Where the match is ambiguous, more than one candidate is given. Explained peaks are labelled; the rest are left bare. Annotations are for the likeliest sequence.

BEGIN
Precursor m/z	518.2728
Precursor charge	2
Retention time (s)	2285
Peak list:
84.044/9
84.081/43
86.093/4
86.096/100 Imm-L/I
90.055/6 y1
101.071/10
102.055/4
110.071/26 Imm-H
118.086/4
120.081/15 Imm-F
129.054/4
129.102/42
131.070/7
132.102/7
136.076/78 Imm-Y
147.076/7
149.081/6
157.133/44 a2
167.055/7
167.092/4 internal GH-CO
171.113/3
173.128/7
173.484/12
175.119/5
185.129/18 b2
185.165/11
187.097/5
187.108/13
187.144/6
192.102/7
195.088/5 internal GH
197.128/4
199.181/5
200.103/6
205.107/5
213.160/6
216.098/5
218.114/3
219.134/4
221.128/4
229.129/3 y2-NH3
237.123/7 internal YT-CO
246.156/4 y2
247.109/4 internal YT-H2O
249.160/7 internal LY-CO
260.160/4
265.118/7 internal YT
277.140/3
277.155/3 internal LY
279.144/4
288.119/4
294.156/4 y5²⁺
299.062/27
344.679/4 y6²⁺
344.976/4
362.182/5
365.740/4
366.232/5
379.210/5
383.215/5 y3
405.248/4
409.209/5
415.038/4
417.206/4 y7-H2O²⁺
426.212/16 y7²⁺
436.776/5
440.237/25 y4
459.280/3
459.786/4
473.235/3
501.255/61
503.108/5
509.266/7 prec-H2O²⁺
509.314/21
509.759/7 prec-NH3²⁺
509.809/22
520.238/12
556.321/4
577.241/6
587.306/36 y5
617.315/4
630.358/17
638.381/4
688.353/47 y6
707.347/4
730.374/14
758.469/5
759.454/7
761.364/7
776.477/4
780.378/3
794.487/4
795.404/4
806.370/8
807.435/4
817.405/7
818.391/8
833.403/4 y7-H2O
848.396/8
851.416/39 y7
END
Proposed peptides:
1. ALYTFGHRA 0.99
Precursor error: +1.2 ppm; Intensity explained: 47%; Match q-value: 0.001; Organism: Homo sapiens; Order taken from the database: A1-L2

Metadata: Sampled organism(s): Homo sapiens. Experimental condition: run type: fraction series; strain: SK-N-MC expressing HLA-A*02:01; material: cells; health: Ewing sarcoma; treatment: interferon gamma; dose: 100 IU/mL; time: 24 h; extract: HLA class I peptides (bb7.2 immunoprecipitation); fraction: 7. No protease digestion was performed before the peptides were measured. The peptide ions were fragmented by HCD; the mass spectrometer was Orbitrap Fusion.